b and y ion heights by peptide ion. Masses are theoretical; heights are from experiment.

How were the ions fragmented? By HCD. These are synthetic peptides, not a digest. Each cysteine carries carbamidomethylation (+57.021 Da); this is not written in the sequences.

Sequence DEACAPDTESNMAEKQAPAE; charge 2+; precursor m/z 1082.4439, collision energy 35
148.060[6.0] [y1+]
219.098[20.3] [y2+]
245.077[85.0] [b2+]
316.114[45.3] [b3+]
316.150[100.0] [y3+]
387.187[18.9] [y4+]
476.145[16.8] [b4+]
515.246[2.4] [y5+]
547.182[5.7] [b5+]
643.341[21.9] [y6+]
644.234[9.1] [b6+]
772.384[9.9] [y7+]
809.357[2.6] [y15++]
843.421[9.4] [y8+]
974.461[4.9] [y9+]
1088.504[3.7] [y10+]
1175.536[5.1] [y11+]

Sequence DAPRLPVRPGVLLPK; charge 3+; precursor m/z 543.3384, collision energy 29
147.113[4.0] [y1+]
187.071[0.6] [b2+]
244.166[30.1] [y2+]
357.250[0.8] [y3+]
453.269[4.1] [b8++]
553.309[0.5] [b5+]
579.841[4.8] [b11++]
636.383[22.3] [b12++]
692.925[100.0] [b13++]
723.476[2.4] [y7+]

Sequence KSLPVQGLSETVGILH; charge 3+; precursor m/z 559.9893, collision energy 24
156.077[26.9] [y1+]
263.173[3.2] [b5++]
269.161[21.6] [y2+]
269.671[7.7] [y5++]
320.195[9.4] [y6++]
327.203[19.7] [b6++]
329.218[22.8] [b3+]
355.713[40.5] [b7++]
382.245[8.5] [y3+]
412.255[17.5] [b8++]
426.271[9.1] [b4+]
428.232[15.0] [y8++]
439.266[100.0] [y4+]
455.771[17.2] [b9++]
484.774[3.7] [y9++]
520.293[4.3] [b10++]
525.340[28.6] [b5+]
538.335[44.8] [y5+]
570.817[22.0] [b11++]
577.314[3.9] [y11++]
620.351[5.1] [b12++]
639.382[59.8] [y6+]
653.398[15.2] [b6+]
675.375[20.2] [y13++]
710.420[65.4] [b7+]
731.917[3.6] [y14++]
768.425[28.5] [y7+]
823.504[37.7] [b8+]
855.457[71.7] [y8+]
910.536[8.8] [b9+]
968.541[4.6] [y9+]
1025.563[19.1] [y10+]
1039.578[9.1] [b10+]
1140.626[8.2] [b11+]